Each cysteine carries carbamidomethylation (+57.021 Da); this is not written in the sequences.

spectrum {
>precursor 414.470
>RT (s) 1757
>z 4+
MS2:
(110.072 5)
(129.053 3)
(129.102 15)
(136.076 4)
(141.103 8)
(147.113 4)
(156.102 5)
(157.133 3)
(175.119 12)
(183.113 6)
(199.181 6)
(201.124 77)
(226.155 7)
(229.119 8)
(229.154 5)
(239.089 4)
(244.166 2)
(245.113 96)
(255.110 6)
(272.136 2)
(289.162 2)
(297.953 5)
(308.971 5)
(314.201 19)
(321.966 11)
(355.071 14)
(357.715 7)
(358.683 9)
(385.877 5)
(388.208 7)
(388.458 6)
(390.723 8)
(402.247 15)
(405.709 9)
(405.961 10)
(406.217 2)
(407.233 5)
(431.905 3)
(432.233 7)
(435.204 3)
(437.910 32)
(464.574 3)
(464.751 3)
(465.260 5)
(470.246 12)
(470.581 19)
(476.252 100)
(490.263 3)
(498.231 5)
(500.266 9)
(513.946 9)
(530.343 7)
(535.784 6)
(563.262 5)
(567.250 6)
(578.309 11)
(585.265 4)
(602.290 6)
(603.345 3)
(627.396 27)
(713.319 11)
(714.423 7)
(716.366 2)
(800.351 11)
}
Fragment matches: 476.25 y11^3, 201.12 a2, 437.91 y10^3, 129.10 y1-H2O, 578.31 y9^2, 500.27 y8^2, 513.95 y12^3, 229.12 b2, 385.88 y9^3, 147.11 y1, 244.17 y2
Match: DLDRRREEARNPK
Probability: 90%
Lower-ranked matches: none close
Theoretical neutral mass: 1653.8659 Da; Share of listed intensity explained: 37%; Bonds covered: 7 of 12; From protein: SWI/SNF-related matrix-associated actin-dependent regulator of chromatin subfamily A member 4 (SMARCA4, P51532); Organism: Homo sapiens; Neutral mass: 1653.851 Da

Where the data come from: Sample organism: Homo sapiens. Fragmentation method: HCD.